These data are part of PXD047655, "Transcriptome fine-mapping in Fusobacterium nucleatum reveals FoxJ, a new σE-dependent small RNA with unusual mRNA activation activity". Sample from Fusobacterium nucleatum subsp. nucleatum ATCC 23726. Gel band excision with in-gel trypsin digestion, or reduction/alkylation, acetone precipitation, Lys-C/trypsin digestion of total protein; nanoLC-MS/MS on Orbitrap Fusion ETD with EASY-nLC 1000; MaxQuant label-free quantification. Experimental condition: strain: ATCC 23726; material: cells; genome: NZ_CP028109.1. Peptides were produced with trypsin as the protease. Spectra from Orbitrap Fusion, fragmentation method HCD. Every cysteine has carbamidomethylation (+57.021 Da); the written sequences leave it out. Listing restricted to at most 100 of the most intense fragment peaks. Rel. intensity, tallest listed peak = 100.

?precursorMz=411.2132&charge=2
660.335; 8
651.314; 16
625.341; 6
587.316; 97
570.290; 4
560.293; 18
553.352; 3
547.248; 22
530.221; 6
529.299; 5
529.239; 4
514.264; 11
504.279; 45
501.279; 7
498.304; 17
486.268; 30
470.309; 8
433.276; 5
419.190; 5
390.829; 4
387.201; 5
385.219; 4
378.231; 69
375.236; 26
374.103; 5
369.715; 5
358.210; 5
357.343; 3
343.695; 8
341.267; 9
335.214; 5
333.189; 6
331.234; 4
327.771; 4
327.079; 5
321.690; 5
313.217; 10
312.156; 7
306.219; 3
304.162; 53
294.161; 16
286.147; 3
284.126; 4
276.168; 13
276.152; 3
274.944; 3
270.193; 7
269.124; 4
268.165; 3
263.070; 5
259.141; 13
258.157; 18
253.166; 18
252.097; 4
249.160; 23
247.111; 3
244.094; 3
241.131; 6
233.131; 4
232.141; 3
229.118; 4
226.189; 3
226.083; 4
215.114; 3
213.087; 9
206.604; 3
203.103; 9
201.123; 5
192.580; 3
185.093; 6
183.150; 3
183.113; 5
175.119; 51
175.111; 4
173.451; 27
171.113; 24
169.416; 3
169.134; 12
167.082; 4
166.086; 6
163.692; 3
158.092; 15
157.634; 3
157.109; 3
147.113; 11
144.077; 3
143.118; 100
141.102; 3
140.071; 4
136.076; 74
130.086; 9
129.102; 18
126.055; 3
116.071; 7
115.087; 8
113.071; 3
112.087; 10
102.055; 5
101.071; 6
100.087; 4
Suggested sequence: AVM(ox)EVTR, 99%
Modifications: oxidation on M3
Mass error: +0.7 ppm
Backbone bonds with an ion: 5 of 6
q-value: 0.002
Species: Fusobacterium nucleatum
Measured neutral mass: 820.412 Da
Annotated peaks:
- 175.119: y1 +R
- 276.168: y2 +T
- 375.236: y3 +V
- 504.279: y4 +E
- 651.314: y5 +M(ox)
- 171.113: b2 +AV
- 157.109: y1-H2O
- 158.092: y1-NH3
- 258.157: y2-H2O
- 259.141: y2-NH3
- 358.210: y3-NH3
- 486.268: y4-H2O
- 587.316: y5-CH4SO
- 143.118: a2
- 102.055: imm. E
- 112.087: imm. R-NH3